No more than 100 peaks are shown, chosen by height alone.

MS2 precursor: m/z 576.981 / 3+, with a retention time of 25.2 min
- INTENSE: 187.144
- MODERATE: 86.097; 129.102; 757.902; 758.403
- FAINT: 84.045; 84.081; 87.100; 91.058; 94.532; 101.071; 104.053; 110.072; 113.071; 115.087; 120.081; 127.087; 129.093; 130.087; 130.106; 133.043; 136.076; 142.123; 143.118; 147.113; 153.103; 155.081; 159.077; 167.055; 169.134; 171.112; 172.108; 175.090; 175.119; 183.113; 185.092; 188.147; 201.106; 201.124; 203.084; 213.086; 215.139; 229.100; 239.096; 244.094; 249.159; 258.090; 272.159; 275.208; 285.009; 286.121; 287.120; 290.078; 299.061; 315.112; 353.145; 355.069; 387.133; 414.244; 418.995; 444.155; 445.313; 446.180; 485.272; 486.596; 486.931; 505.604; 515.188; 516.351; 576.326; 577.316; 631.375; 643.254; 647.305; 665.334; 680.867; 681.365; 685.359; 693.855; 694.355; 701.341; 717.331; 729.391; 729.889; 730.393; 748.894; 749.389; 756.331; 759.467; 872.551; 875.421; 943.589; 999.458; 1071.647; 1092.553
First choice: TIGPC[Carbamidomethyl]EQALKDAGLKK
Assignment confidence: very high, 99%
Theoretical neutral mass: 1727.9240 Da | Intensity explained: 80% | Protein: Chaperone protein DnaK (dnaK, P20442) | Position in protein: 311-326 | Measured neutral mass: 1727.921 Da | Stretches of unproven order: T1-I2, C5-E6, G13-L14
Peak annotations: 84.045 = imm E-H2O, 84.081 = imm K-NH3, 86.097 = imm L/I, 87.100 = imm L/I 13C, 101.071 = imm Q, 127.087 = int. GP-CO, 129.102 = y1-H2O, 130.087 = y1-NH3, 130.106 = y1-H2O 13C, 133.043 = imm C(cam), 143.118 = int. IG-CO, 147.113 = y1, 155.081 = int. GP, 171.112 = int. IG, 187.144 = a2, 188.147 = a2 13C, 215.139 = b2, 244.094 = int. DAG, 258.090 = int. PC[Carbamidomethyl], 272.159 = b3, 275.208 = y2, 290.078 = int. C[Carbamidomethyl]E, 315.112 = int. GPC[Carbamidomethyl], 387.133 = int. PC[Carbamidomethyl]E, 444.155 = int. GPC[Carbamidomethyl]E, 445.313 = y4, 486.596 = y13 3+, 486.931 = y13 3+ 13C, 505.604 = y14 3+, 515.188 = int. PC[Carbamidomethyl]EQ, 516.351 = y5, 631.375 = y6, 680.867 = y12 2+, 681.365 = y12 2+ 13C, 729.391 = y13 2+, 729.889 = y13 2+ 13C, 730.393 = y13 2+ 13C2, 748.894 = y14-H2O 2+, 749.389 = y14-NH3 2+, 757.902 = y14 2+, 758.403 = y14 2+ 13C, 759.467 = y7, 872.551 = y8, 943.589 = y9, 1071.647 = y10

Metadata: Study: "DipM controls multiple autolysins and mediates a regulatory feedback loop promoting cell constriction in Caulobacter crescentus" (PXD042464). Organism: Caulobacter vibrioides. Sample details: strain: NA1000 derivative; material: cells; extract: anti-FLAG co-immunoprecipitation after formaldehyde crosslinking. Protein digestion was performed with trypsin. The mass spectrometer used was Q Exactive Plus, with HCD as the fragmentation method.